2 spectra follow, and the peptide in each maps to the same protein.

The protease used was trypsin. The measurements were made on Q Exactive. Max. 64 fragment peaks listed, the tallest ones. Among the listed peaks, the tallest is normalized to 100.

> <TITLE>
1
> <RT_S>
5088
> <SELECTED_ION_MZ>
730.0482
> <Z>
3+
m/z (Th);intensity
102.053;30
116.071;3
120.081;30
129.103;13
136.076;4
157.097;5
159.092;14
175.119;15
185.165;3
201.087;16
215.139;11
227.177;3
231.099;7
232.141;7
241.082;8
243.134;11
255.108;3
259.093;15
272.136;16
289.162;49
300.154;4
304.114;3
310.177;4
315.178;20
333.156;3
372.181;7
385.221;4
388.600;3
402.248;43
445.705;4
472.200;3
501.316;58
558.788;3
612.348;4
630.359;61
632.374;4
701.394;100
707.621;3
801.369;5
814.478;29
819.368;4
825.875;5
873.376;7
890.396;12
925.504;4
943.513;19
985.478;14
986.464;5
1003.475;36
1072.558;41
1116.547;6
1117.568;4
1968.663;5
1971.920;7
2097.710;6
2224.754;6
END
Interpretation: GVGSQENFALIEELAEVLGGR, high
Fragment ions:
120.081  immonium F
129.103  a2
157.097  b2
175.119  y1
201.087  internal AE
215.139  internal IE-28
227.177  internal LI
231.099  internal EE-28
232.141  y2
241.082  internal EE-18
243.134  internal IE
259.093  internal EE
272.136  y3-17
289.162  y3
300.154  internal AEV
333.156  internal NFA
385.221  y4-17
402.248  y4
501.316  y5
612.348  y6-18
630.359  y6
701.394  y7
814.478  y8
819.368  b8
873.376  b9-17
890.396  b9
925.504  y9-18
943.513  y9
985.478  b10-18
986.464  b10-17
1003.475  b10
1072.558  y10

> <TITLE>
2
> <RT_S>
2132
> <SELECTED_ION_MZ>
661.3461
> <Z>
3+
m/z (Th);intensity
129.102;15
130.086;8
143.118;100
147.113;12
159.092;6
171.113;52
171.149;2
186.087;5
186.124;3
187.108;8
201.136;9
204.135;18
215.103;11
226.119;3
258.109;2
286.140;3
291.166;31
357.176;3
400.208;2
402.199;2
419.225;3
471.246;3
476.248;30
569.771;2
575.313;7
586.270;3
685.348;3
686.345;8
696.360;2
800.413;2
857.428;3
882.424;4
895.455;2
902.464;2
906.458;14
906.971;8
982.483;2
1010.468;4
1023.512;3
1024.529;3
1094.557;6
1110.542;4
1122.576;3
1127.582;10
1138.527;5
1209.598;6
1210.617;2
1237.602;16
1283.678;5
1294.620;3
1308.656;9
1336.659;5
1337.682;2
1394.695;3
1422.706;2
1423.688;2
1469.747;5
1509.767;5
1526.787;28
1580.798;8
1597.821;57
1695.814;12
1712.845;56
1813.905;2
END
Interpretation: AVVDAGWRPQAQQVGQSGK, high
Fragment ions:
129.102  y1-18
130.086  y1-17
143.118  a2
147.113  y1
159.092  immonium W
171.113  b2
186.087  internal GQ
186.124  y2-18
187.108  y2-17
204.135  y2
215.103  internal VD
226.119  internal PQ
286.140  internal VDA
291.166  y3
400.208  internal GWR
402.199  y4-17
419.225  y4
471.246  internal AGWR
476.248  y5
575.313  y6
686.345  y7-17
902.464  y9
906.458  y17^2
1110.542  y11-17
1127.582  y11
1283.678  y12
1469.747  y13
1509.767  y14-17
1526.787  y14
1580.798  y15-17
1597.821  y15
1695.814  y16-17
1712.845  y16

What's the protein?
Electron transfer flavoprotein subunit alpha (TPE_1253, S5ZZM0, Treponema pedis).

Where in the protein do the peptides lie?
GVGSQENFALIEELAEVLGGR (224-244), AVVDAGWRPQAQQVGQSGK (250-268).

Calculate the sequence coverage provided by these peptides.
They account for 40 of the protein's 336 residues (12%).